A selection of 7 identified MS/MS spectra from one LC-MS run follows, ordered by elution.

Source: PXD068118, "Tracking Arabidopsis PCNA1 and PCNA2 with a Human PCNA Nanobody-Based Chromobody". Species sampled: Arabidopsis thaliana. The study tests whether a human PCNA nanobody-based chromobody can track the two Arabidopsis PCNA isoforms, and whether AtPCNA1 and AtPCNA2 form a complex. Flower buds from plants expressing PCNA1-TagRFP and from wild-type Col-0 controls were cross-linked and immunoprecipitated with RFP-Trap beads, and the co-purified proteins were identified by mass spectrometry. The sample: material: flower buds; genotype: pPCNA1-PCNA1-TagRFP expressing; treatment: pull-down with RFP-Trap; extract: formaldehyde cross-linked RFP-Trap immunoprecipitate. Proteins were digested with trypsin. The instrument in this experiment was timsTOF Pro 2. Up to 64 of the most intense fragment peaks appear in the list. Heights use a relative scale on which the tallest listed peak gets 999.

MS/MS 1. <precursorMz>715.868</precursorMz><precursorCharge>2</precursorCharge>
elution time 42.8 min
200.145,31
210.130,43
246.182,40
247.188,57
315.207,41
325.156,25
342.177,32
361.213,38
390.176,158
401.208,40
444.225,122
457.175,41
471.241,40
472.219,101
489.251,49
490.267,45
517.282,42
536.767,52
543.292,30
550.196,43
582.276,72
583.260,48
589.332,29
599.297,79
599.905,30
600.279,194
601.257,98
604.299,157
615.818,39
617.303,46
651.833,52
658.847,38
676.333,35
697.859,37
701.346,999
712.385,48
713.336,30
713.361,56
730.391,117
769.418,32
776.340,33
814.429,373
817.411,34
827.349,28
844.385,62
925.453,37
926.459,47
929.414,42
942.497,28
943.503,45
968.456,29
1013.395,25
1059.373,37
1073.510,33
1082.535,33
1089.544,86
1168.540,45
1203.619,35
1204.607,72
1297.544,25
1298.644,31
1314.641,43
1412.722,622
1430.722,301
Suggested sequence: QVNFQLPNEDVK (0.99)
Molecular formula: C63H99N17O21 | Backbone bonds with an ion: 9 of 11
Ion assignments:
200.145,31 <?>
210.130,43 <?>
246.182,40 <y2>
247.188,57 <?>
315.207,41 <?>
325.156,25 <b3-NH3>
342.177,32 <b3>
361.213,38 <y3>
390.176,158 <NFQ internal>
401.208,40 <?>
444.225,122 <?>
457.175,41 <?>
471.241,40 <b4-H2O>
472.219,101 <b4-NH3>
489.251,49 <b4>
490.267,45 <?>
517.282,42 <?>
536.767,52 <y9-NH3++>
543.292,30 <?>
550.196,43 <?>
582.276,72 <?>
583.260,48 <?>
589.332,29 <?>
599.297,79 <b5-H2O>
599.905,30 <?>
600.279,194 <b5-NH3>
601.257,98 <?>
604.299,157 <y5>
615.818,39 <?>
617.303,46 <b5>
651.833,52 <y11++>
658.847,38 <?>
676.333,35 <?>
697.859,37 <?>
701.346,999 <y6>
712.385,48 <b6-H2O>
713.336,30 <?>
713.361,56 <b6-NH3>
730.391,117 <b6>
769.418,32 <?>
776.340,33 <?>
814.429,373 <y7>
817.411,34 <?>
827.349,28 <?>
844.385,62 <?>
925.453,37 <y8-NH3>
926.459,47 <?>
929.414,42 <?>
942.497,28 <y8>
943.503,45 <?>
968.456,29 <?>
1013.395,25 <?>
1059.373,37 <?>
1073.510,33 <?>
1082.535,33 <?>
1089.544,86 <y9>
1168.540,45 <b10-NH3>
1203.619,35 <y10>
1204.607,72 <?>
1297.544,25 <?>
1298.644,31 <?>
1314.641,43 <?>
1412.722,622 <?>
1430.722,301 <?>

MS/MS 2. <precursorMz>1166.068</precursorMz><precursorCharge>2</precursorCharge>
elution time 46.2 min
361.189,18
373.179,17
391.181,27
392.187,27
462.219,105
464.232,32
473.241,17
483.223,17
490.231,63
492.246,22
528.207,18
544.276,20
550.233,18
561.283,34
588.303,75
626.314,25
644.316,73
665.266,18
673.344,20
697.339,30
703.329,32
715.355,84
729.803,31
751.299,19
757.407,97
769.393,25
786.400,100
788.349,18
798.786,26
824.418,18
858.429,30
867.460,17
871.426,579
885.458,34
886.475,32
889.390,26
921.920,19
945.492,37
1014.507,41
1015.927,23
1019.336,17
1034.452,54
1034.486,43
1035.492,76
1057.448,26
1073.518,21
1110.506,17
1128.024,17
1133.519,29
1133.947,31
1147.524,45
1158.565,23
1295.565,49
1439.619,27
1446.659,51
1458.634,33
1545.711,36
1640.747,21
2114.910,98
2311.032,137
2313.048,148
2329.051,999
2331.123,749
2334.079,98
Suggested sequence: ATGTDVVAAVEEQDSTPVVAEDK (0.90)
Molecular formula: C97H159N25O41 | Backbone bonds with an ion: 10 of 22
Ion assignments:
361.189,18 <?>
373.179,17 <y3-H2O>
391.181,27 <y3>
392.187,27 <?>
462.219,105 <y4>
464.232,32 <?>
473.241,17 <?>
483.223,17 <?>
490.231,63 <?>
492.246,22 <?>
528.207,18 <?>
544.276,20 <?>
550.233,18 <?>
561.283,34 <y5>
588.303,75 <?>
626.314,25 <b7-H2O>
644.316,73 <b7>
665.266,18 <?>
673.344,20 <?>
697.339,30 <b8-H2O>
703.329,32 <?>
715.355,84 <b8>
729.803,31 <?>
751.299,19 <?>
757.407,97 <y7>
769.393,25 <?>
786.400,100 <b9>
788.349,18 <?>
798.786,26 <?>
824.418,18 <?>
858.429,30 <?>
867.460,17 <b10-H2O>
871.426,579 <?>
885.458,34 <b10>
886.475,32 <?>
889.390,26 <?>
921.920,19 <?>
945.492,37 <y9>
1014.507,41 <b11>
1015.927,23 <?>
1019.336,17 <?>
1034.452,54 <?>
1034.486,43 <?>
1035.492,76 <?>
1057.448,26 <?>
1073.518,21 <?>
1110.506,17 <?>
1128.024,17 <?>
1133.519,29 <?>
1133.947,31 <?>
1147.524,45 <?>
1158.565,23 <?>
1295.565,49 <?>
1439.619,27 <?>
1446.659,51 <y13>
1458.634,33 <?>
1545.711,36 <y14>
1640.747,21 <?>
2114.910,98 <?>
2311.032,137 <?>
2313.048,148 <?>
2329.051,999 <?>
2331.123,749 <p>
2334.079,98 <?>

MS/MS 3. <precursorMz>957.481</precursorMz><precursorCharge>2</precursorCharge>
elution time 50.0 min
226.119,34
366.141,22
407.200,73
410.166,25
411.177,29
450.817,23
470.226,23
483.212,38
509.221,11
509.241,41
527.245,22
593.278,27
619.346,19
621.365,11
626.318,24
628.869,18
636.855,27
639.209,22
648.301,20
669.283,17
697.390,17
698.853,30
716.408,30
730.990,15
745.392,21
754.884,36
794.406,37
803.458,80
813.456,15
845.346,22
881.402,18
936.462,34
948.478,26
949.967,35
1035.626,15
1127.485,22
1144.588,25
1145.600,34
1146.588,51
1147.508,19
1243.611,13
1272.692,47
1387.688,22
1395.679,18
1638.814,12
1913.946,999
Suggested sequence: (pyro)-QNTTVDKPEDAIVIEMK (0.90)
Molecular formula: C82H136N20O30S | Backbone bonds with an ion: 7 of 16 | Protein's organism: Arabidopsis thaliana
Ion assignments:
226.119,34 <?>
366.141,22 <?>
407.200,73 <y3>
410.166,25 <b4-H2O>
411.177,29 <?>
450.817,23 <?>
470.226,23 <DKPE internal>
483.212,38 <?>
509.221,11 <?>
509.241,41 <b5-H2O>
527.245,22 <b5>
593.278,27 <?>
619.346,19 <y5>
621.365,11 <?>
626.318,24 <?>
628.869,18 <?>
636.855,27 <y11++>
639.209,22 <?>
648.301,20 <b12++>
669.283,17 <?>
697.390,17 <?>
698.853,30 <?>
716.408,30 <?>
730.990,15 <?>
745.392,21 <b14-H2O++>
754.884,36 <?>
794.406,37 <y14++>
803.458,80 <y7>
813.456,15 <?>
845.346,22 <?>
881.402,18 <?>
936.462,34 <?>
948.478,26 <p-H2O++>
949.967,35 <?>
1035.626,15 <?>
1127.485,22 <?>
1144.588,25 <y10>
1145.600,34 <y10 isotope>
1146.588,51 <?>
1147.508,19 <?>
1243.611,13 <?>
1272.692,47 <y11>
1387.688,22 <y12>
1395.679,18 <?>
1638.814,12 <?>
1913.946,999 <p>

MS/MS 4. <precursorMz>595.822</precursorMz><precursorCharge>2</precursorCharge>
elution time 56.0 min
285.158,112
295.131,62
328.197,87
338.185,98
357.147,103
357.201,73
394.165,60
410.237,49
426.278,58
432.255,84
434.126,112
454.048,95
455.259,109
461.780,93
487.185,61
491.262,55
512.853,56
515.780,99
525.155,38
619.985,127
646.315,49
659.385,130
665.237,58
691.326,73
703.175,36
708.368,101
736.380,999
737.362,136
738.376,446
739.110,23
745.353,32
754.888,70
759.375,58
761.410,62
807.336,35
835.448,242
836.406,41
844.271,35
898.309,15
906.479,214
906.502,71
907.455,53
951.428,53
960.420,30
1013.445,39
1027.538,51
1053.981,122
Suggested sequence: GAGVAVPMFSVR (0.90)
Molecular formula: C53H87N15O14S | Backbone bonds with an ion: 3 of 11
Ion assignments:
285.158,112 <b4>
295.131,62 <?>
328.197,87 <?>
338.185,98 <b5-H2O>
357.147,103 <?>
357.201,73 <?>
394.165,60 <?>
410.237,49 <?>
426.278,58 <?>
432.255,84 <?>
434.126,112 <?>
454.048,95 <?>
455.259,109 <b6>
461.780,93 <?>
487.185,61 <?>
491.262,55 <y4-NH3>
512.853,56 <?>
515.780,99 <?>
525.155,38 <?>
619.985,127 <?>
646.315,49 <?>
659.385,130 <?>
665.237,58 <?>
691.326,73 <?>
703.175,36 <?>
708.368,101 <?>
736.380,999 <y6>
737.362,136 <?>
738.376,446 <?>
739.110,23 <?>
745.353,32 <?>
754.888,70 <?>
759.375,58 <?>
761.410,62 <?>
807.336,35 <?>
835.448,242 <y7>
836.406,41 <?>
844.271,35 <?>
898.309,15 <?>
906.479,214 <y8>
906.502,71 <?>
907.455,53 <?>
951.428,53 <?>
960.420,30 <?>
1013.445,39 <?>
1027.538,51 <?>
1053.981,122 <?>

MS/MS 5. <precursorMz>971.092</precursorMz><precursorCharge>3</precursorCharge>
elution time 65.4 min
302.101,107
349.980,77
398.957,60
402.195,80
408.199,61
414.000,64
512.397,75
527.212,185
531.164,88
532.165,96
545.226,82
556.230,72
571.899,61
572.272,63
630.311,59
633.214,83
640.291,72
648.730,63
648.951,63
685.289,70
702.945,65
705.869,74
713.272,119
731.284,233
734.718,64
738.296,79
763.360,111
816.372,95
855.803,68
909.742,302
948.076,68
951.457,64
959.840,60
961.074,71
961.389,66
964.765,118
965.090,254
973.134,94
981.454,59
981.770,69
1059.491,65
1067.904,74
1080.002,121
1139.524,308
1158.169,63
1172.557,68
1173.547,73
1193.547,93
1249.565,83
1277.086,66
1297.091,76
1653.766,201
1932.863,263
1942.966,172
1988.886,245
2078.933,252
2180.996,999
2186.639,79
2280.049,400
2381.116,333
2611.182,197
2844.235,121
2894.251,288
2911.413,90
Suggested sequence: ADDGGDTVTFMFESPTQDKIADFEM(ox)K (0.90)
Molecular formula: C125H187N29O47S2 | Backbone bonds with an ion: 8 of 25 | Protein's organism: Arabidopsis thaliana
Ion assignments:
302.101,107 <b3>
349.980,77 <?>
398.957,60 <?>
402.195,80 <?>
408.199,61 <?>
414.000,64 <?>
512.397,75 <?>
527.212,185 <?>
531.164,88 <b6>
532.165,96 <?>
545.226,82 <?>
556.230,72 <?>
571.899,61 <?>
572.272,63 <?>
630.311,59 <?>
633.214,83 <?>
640.291,72 <?>
648.730,63 <?>
648.951,63 <?>
685.289,70 <y5>
702.945,65 <?>
705.869,74 <?>
713.272,119 <b8-H2O>
731.284,233 <b8>
734.718,64 <?>
738.296,79 <?>
763.360,111 <y13++>
816.372,95 <?>
855.803,68 <?>
909.742,302 <?>
948.076,68 <?>
951.457,64 <?>
959.840,60 <?>
961.074,71 <?>
961.389,66 <b10-H2O>
964.765,118 <?>
965.090,254 <p-H2O+++>
973.134,94 <?>
981.454,59 <?>
981.770,69 <?>
1059.491,65 <?>
1067.904,74 <?>
1080.002,121 <?>
1139.524,308 <?>
1158.169,63 <?>
1172.557,68 <?>
1173.547,73 <?>
1193.547,93 <?>
1249.565,83 <?>
1277.086,66 <y22++>
1297.091,76 <y23-NH3++>
1653.766,201 <?>
1932.863,263 <y16>
1942.966,172 <?>
1988.886,245 <?>
2078.933,252 <?>
2180.996,999 <y18>
2186.639,79 <?>
2280.049,400 <y19>
2381.116,333 <y20>
2611.182,197 <?>
2844.235,121 <?>
2894.251,288 <?>
2911.413,90 <?>

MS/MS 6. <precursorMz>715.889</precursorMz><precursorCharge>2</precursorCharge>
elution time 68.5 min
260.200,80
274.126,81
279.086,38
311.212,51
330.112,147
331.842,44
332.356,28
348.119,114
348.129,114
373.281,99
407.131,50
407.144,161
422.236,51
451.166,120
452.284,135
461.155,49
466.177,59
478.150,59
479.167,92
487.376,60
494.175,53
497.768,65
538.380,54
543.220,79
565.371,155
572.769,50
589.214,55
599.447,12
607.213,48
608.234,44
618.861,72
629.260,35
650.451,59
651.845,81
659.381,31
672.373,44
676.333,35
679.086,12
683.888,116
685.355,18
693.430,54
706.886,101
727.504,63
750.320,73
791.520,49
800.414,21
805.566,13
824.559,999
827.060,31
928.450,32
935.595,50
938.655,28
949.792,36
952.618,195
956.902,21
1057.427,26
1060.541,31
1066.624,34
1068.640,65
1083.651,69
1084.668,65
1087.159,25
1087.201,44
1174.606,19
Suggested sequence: (ac)-ASM(ox)MQPQIILLK (0.99)
Molecular formula: C63H111N15O18S2 | Backbone bonds with an ion: 7 of 11 | Protein's organism: Arabidopsis thaliana
Ion assignments:
260.200,80 <y2>
274.126,81 <?>
279.086,38 <?>
311.212,51 <?>
330.112,147 <b3-H2O>
331.842,44 <?>
332.356,28 <?>
348.119,114 <b3>
348.129,114 <?>
373.281,99 <y3>
407.131,50 <?>
407.144,161 <M(ox)MQ internal>
422.236,51 <?>
451.166,120 <a4>
452.284,135 <PQII internal>
461.155,49 <b4-H2O>
466.177,59 <?>
478.150,59 <?>
479.167,92 <b4>
487.376,60 <?>
494.175,53 <SM(ox)MQ internal>
497.768,65 <?>
538.380,54 <?>
543.220,79 <b5-CH4SO>
565.371,155 <PQIIL internal>
572.769,50 <?>
589.214,55 <b5-H2O>
599.447,12 <y5>
607.213,48 <b5>
608.234,44 <?>
618.861,72 <?>
629.260,35 <?>
650.451,59 <?>
651.845,81 <?>
659.381,31 <?>
672.373,44 <?>
676.333,35 <?>
679.086,12 <?>
683.888,116 <p-CH4SO++>
685.355,18 <?>
693.430,54 <?>
706.886,101 <p-H2O++>
727.504,63 <y6>
750.320,73 <?>
791.520,49 <?>
800.414,21 <?>
805.566,13 <?>
824.559,999 <y7>
827.060,31 <?>
928.450,32 <?>
935.595,50 <y8-NH3>
938.655,28 <?>
949.792,36 <?>
952.618,195 <y8>
956.902,21 <?>
1057.427,26 <?>
1060.541,31 <?>
1066.624,34 <y9-NH3>
1068.640,65 <?>
1083.651,69 <y9>
1084.668,65 <?>
1087.159,25 <?>
1087.201,44 <?>
1174.606,19 <?>

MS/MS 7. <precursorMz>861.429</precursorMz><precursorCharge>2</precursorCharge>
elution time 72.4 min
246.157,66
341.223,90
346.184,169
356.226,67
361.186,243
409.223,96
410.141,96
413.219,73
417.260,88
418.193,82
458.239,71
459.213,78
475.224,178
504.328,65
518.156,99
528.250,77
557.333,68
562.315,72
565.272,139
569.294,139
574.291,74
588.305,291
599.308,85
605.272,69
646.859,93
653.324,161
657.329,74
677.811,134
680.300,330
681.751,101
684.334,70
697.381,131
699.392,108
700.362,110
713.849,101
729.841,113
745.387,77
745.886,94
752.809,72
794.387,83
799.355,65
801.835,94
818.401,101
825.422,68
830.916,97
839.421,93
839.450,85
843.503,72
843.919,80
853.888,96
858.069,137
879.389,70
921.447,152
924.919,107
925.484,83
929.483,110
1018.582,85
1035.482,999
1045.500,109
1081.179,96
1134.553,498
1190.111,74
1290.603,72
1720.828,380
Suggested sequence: TMLEIVNQLDGFDAR (0.99)
Molecular formula: C74H120N20O25S | Backbone bonds with an ion: 11 of 14 | Protein's organism: Arabidopsis thaliana
Ion assignments:
246.157,66 <y2>
341.223,90 <?>
346.184,169 <b3>
356.226,67 <?>
361.186,243 <y3>
409.223,96 <?>
410.141,96 <?>
413.219,73 <?>
417.260,88 <?>
418.193,82 <?>
458.239,71 <?>
459.213,78 <?>
475.224,178 <b4>
504.328,65 <?>
518.156,99 <?>
528.250,77 <?>
557.333,68 <?>
562.315,72 <?>
565.272,139 <y5>
569.294,139 <?>
574.291,74 <?>
588.305,291 <b5>
599.308,85 <?>
605.272,69 <?>
646.859,93 <?>
653.324,161 <?>
657.329,74 <?>
677.811,134 <?>
680.300,330 <y6>
681.751,101 <?>
684.334,70 <?>
697.381,131 <?>
699.392,108 <?>
700.362,110 <?>
713.849,101 <?>
729.841,113 <?>
745.387,77 <y13++>
745.886,94 <y13++ isotope>
752.809,72 <?>
794.387,83 <?>
799.355,65 <?>
801.835,94 <?>
818.401,101 <?>
825.422,68 <?>
830.916,97 <?>
839.421,93 <?>
839.450,85 <?>
843.503,72 <?>
843.919,80 <?>
853.888,96 <?>
858.069,137 <?>
879.389,70 <?>
921.447,152 <y8>
924.919,107 <?>
925.484,83 <?>
929.483,110 <b8>
1018.582,85 <?>
1035.482,999 <y9>
1045.500,109 <?>
1081.179,96 <?>
1134.553,498 <y10>
1190.111,74 <?>
1290.603,72 <?>
1720.828,380 <?>